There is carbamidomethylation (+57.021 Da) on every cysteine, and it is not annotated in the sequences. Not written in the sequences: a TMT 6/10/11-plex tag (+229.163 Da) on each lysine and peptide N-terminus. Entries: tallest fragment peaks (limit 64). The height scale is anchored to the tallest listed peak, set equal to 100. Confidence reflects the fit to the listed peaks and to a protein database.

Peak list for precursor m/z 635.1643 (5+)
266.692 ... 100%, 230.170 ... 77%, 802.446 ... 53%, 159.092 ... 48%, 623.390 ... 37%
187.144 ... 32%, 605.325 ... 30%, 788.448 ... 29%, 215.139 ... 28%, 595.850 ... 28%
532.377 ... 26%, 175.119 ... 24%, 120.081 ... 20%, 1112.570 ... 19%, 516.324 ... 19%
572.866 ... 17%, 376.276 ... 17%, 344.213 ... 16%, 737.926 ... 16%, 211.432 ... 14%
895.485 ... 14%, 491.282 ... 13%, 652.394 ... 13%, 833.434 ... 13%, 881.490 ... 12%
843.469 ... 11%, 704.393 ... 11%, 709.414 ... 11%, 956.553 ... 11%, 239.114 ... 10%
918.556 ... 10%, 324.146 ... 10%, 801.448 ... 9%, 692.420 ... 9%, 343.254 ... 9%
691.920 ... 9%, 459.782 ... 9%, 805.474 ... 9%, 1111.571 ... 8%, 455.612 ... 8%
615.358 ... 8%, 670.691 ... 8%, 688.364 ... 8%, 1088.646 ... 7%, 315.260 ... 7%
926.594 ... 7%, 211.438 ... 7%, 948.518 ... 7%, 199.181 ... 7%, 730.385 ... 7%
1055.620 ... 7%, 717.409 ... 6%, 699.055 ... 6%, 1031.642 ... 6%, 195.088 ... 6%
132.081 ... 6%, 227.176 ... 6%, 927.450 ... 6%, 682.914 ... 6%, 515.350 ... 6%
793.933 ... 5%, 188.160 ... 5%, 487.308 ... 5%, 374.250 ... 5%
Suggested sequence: NFNVEKINGEWHTIILASDKR
Est. probability: 99%
Error: +1.3 ppm; Explained intensity: 78%; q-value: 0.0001
Peak identities:
* 120.081 = F immonium
* 159.092 = W immonium
* 175.119 = y_1
* 187.144 = internal TI-CO
* 199.181 = internal II-CO
* 215.139 = internal TI
* 227.176 = internal II
* 230.170 = cleaved tag
* 239.114 = internal HT
* 266.692 = y_2(2+)
* 324.146 = internal WH
* 344.213 = b_1
* 459.782 = y_6(2+)
* 487.308 = internal EK
* 491.282 = b_2
* 515.350 = y_2-NH3
* 516.324 = y_7(2+)
* 532.377 = y_2
* 572.866 = y_8(2+)
* 595.850 = b_6(2+)
* 605.325 = b_3
* 623.390 = y_9(2+)
* 652.394 = b_7(2+)
* 682.914 = y_10-H2O(2+)
* 691.920 = y_10(2+)
* 692.420 = y_10(2+) isotope
* 704.393 = b_4
* 709.414 = b_8(2+)
* 717.409 = y_4-NH3
* 737.926 = b_9(2+)
* 788.448 = y_5-NH3
* 793.933 = b_10-NH3(2+)
* 802.446 = b_10(2+)
* 805.474 = y_5
* 833.434 = b_5
* 895.485 = b_11(2+)
* 918.556 = y_6
* 1031.642 = y_7

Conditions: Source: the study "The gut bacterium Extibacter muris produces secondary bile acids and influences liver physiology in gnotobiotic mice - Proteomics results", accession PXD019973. Source organism: Mus musculus. Sample conditions: material: liver. Proteins were digested with trypsin. MS used: Q Exactive HF.